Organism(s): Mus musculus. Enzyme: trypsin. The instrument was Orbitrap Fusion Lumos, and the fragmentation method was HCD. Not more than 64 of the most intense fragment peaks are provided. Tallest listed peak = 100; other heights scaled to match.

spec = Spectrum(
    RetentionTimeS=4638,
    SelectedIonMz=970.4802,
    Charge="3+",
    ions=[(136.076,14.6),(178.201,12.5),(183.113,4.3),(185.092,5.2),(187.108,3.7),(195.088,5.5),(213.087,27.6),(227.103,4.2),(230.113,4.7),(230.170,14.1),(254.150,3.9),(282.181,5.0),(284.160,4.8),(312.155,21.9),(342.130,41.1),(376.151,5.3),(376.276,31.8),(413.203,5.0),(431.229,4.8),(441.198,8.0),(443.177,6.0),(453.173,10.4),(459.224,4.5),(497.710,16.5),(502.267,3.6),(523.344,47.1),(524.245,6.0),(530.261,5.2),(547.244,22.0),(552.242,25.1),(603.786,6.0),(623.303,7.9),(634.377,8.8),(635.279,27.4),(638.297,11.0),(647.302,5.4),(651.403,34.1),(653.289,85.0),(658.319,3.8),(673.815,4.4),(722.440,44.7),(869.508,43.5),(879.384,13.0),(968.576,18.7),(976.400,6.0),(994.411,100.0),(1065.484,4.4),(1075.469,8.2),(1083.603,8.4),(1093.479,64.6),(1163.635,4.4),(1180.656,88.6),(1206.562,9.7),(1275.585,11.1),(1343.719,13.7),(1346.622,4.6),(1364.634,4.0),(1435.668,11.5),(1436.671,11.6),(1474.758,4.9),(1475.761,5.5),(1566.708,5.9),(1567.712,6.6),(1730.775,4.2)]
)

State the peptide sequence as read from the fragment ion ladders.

Precursor at m/z 970.4802 and 3+, hence neutral mass 2908.419 Da.

We read the y series from the C-terminus, starting from water plus a proton (19.018):
y1 376.276: +357.258 = K(+229.16)
y2 523.344: +147.068 = F
y3 651.403: +128.059 = Q
y4 722.440: +71.037 = A
y5 869.508: +147.068 = F
y6 968.576: +99.068 = V
y7 1083.603: +115.027 = D
y8 1180.656: +97.053 = P
y9 1343.719: +163.063 = Y
y10 1474.758: +131.039 = M
The whole peptide (MH+) lies 1434.67 above the last y ion, matching a gap, left open

b ladder, read from the N-terminal end, beginning with a proton (1.007):
b2 195.088: +194.081 = a gap that fits G + H (order open)
b4 453.173: +258.085 = maybe E + E
b5 552.242: +99.069 = V
b6 653.289: +101.047 = T
b8 879.384: +226.095 = a gap that fits E + P (order open)
b9 994.411: +115.027 = D
b10 1093.479: +99.068 = V
b11 1206.562: +113.083 = L/I
b13 1364.634: +158.072 = a gap that fits A + S, or G + T (order open)
b14 1435.668: +71.034 = A
b15 1566.708: +131.040 = M

Together the steps give (194.081 Da)(258.085 Da)VT(226.095 Da)DVL(158.072 Da)AMYPDVFAQFK[+229.1629], with each open stretch written as its mass. Each L may be isoleucine.

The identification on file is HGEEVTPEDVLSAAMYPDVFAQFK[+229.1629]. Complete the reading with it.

The gap of 194.081 is HG, calculated 194.080.
The gap of 258.085 is EE, calculated 258.085.
The gap of 226.095 is PE, calculated 226.095.
The gap of 158.072 is SA, calculated 158.069.
The peptide's calculated mass is 2908.416 Da.

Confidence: near certain
Fragment assignments: 136.076 immonium Y, 185.092 internal PD-CO, 195.088 b2, 213.087 internal PD, 227.103 internal PE, 230.113 internal SAA, 230.170 cleaved tag, 312.155 internal PDV, 342.130 internal PED, 376.151 internal YPD, 376.276 y1, 441.198 internal PEDV, 443.177 internal TPED, 453.173 b4, 459.224 internal PDVF, 497.710 b9(2+), 523.344 y2, 524.245 a5, 530.261 internal PDVFA, 547.244 b10(2+), 552.242 b5, 603.786 b11(2+), 634.377 y3-NH3, 635.279 b6-H2O, 638.297 b12-H2O(2+), 647.302 b12(2+), 651.403 y3, 653.289 b6, 658.319 internal PDVFAQ, 673.815 b13-H2O(2+), 722.440 y4, 869.508 y5, 879.384 b8, 968.576 y6, 976.400 b9-H2O, 994.411 b9, 1065.484 a10, 1075.469 b10-H2O, 1083.603 y7, 1093.479 b10, 1163.635 y8-NH3, 1180.656 y8, 1206.562 b11, 1275.585 b12-H2O, 1343.719 y9, 1346.622 b13-H2O, 1364.634 b13, 1435.668 b14, 1436.671 b14 13C, 1474.758 y10, 1475.761 y10 13C, 1566.708 b15, 1567.712 b15 13C